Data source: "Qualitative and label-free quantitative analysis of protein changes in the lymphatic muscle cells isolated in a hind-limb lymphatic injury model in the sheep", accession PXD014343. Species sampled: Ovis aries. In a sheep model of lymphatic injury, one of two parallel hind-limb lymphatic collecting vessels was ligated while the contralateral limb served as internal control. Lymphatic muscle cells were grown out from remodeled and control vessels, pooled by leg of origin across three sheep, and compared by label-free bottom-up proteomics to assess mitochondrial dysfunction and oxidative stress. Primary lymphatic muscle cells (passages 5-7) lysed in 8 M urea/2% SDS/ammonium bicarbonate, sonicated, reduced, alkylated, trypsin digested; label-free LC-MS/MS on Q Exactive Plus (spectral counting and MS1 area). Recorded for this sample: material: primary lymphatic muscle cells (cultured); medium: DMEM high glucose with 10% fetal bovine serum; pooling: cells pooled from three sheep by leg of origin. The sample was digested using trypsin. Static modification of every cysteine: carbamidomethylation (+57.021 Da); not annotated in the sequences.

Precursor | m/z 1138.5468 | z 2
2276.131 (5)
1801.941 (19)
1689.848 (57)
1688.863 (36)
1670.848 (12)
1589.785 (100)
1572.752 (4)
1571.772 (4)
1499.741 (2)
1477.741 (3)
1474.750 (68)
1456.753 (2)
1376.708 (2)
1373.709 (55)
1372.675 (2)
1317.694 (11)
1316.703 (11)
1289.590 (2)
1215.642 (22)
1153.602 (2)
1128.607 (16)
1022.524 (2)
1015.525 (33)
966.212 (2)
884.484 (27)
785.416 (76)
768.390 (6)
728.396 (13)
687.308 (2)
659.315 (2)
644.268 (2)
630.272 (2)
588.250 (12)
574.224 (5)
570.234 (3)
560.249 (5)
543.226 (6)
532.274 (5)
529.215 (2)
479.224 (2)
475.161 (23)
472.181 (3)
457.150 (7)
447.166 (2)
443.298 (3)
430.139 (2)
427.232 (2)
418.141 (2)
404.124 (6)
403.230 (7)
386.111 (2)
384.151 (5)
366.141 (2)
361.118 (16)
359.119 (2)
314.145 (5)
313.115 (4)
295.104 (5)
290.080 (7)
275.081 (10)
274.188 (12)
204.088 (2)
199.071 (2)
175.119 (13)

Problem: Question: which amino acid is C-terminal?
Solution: It is arginine (R).

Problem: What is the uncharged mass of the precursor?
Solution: Result 2275.079 Da; calc: (m/z − 1.00728) × 2.

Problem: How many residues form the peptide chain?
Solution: Its length is 22 residues.

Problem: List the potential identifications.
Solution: GGCEAIVDTGTSLMVGPVEEVR
ID confidence: 99%
Close rivals: none found

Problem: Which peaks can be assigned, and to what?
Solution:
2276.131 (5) [?]
1801.941 (19) [y_17]
1689.848 (57) [?]
1688.863 (36) [y_16]
1670.848 (12) [y_16-H2O]
1589.785 (100) [y_15]
1572.752 (4) [y_15-NH3]
1571.772 (4) [y_15-H2O]
1499.741 (2) [?]
1477.741 (3) [?]
1474.750 (68) [y_14]
1456.753 (2) [y_14-H2O]
1376.708 (2) [?]
1373.709 (55) [y_13]
1372.675 (2) [?]
1317.694 (11) [?]
1316.703 (11) [?]
1289.590 (2) [?]
1215.642 (22) [y_11]
1153.602 (2) [?]
1128.607 (16) [y_10]
1022.524 (2) [?]
1015.525 (33) [y_9]
966.212 (2) [?]
884.484 (27) [y_8]
785.416 (76) [y_7]
768.390 (6) [y_7-NH3]
728.396 (13) [y_6]
687.308 (2) [b_7]
659.315 (2) [a_7]
644.268 (2) [?]
630.272 (2) [?]
588.250 (12) [b_6]
574.224 (5) [?]
570.234 (3) [b_6-H2O]
560.249 (5) [a_6]
543.226 (6) [?]
532.274 (5) [y_4]
529.215 (2) [?]
479.224 (2) [?]
475.161 (23) [b_5]
472.181 (3) [?]
457.150 (7) [b_5-H2O]
447.166 (2) [a_5]
443.298 (3) [?]
430.139 (2) [?]
427.232 (2) [?]
418.141 (2) [GCEA internal]
404.124 (6) [b_4]
403.230 (7) [y_3]
386.111 (2) [b_4-H2O]
384.151 (5) [?]
366.141 (2) [?]
361.118 (16) [CEA internal]
359.119 (2) [?]
314.145 (5) [?]
313.115 (4) [?]
295.104 (5) [?]
290.080 (7) [CE internal]
275.081 (10) [b_3]
274.188 (12) [y_2]
204.088 (2) [?]
199.071 (2) [?]
175.119 (13) [y_1]